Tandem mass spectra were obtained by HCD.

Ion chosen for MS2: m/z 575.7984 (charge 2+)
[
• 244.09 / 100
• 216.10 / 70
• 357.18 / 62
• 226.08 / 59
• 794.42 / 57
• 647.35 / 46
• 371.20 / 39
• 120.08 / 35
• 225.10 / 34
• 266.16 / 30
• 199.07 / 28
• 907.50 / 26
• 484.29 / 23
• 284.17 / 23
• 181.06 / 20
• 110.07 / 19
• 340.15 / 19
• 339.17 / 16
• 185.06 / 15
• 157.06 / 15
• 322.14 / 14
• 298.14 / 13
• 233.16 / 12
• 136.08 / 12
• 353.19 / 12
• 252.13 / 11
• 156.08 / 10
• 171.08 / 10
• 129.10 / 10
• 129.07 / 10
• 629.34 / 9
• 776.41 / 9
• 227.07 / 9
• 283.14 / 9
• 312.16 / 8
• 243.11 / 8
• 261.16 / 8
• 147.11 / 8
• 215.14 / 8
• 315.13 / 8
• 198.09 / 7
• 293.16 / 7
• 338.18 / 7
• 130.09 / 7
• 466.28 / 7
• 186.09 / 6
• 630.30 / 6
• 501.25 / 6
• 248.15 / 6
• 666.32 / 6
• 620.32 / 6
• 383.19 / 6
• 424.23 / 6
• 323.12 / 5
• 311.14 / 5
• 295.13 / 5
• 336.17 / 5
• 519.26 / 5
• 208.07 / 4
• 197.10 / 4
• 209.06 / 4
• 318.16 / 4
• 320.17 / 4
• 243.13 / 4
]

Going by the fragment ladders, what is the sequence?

The precursor appears at m/z 575.7984 with charge 2+; its neutral mass is 1149.582 Da.

y series, read from the C-terminus, starting from water plus a proton (19.018):
y1 147.11: +128.09 = K
y2 284.17: +137.06 = H
y3 371.20: +87.03 = S
y4 484.29: +113.09 = L/I
y5 647.35: +163.06 = Y
y6 794.42: +147.07 = F
y7 907.50: +113.08 = L/I
Subtract the last y ion from the whole peptide (MH+): 243.09 = a gap (could be D + Q, or E + N, or G + W, in either order)

b ladder, starting at 1.007 for a proton, read from the N-terminus:
b2 244.09: +243.08 = a gap (could be D + Q, or E + N, or G + W, in either order)
b3 357.18: +113.09 = L/I

Sequence with mass gaps: [gap 243.08]LFYLSHK. L is written for L/I.

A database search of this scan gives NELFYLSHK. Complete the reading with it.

243.08: NE, 243.086 by calculation
Calculated mass 1149.582 Da; observed 1149.582 Da.

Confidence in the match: confident
Assignments:
m/z 147.11: y(1)+
m/z 284.17: y(2)+
m/z 371.20: y(3)+
m/z 484.29: y(4)+
m/z 647.35: y(5)+
m/z 794.42: y(6)+
m/z 907.50: y(7)+
m/z 244.09: b(2)+
m/z 357.18: b(3)+
m/z 129.10: y(1)-H2O+
m/z 130.09: y(1)-NH3+
m/z 266.16: y(2)-H2O+
m/z 353.19: y(3)-H2O+
m/z 466.28: y(4)-H2O+
m/z 629.34: y(5)-H2O+
m/z 776.41: y(6)-H2O+
m/z 226.08: b(2)-H2O+
m/z 227.07: b(2)-NH3+
m/z 339.17: b(3)-H2O+
m/z 340.15: b(3)-NH3+
m/z 216.10: a(2)+
m/z 197.10: int(SH-CO)
m/z 215.14: int(EL-CO)
m/z 225.10: int(SH)
m/z 233.16: int(LF-CO)
m/z 243.13: int(EL)
m/z 261.16: int(LF)
m/z 283.14: int(FY-CO)
m/z 311.14: int(FY)
m/z 320.17: int(LSH-H2O)
m/z 338.18: int(LSH)
m/z 424.23: int(LFY)
m/z 501.25: int(YLSH)
m/z 110.07: imm. H
m/z 120.08: imm. F
m/z 136.08: imm. Y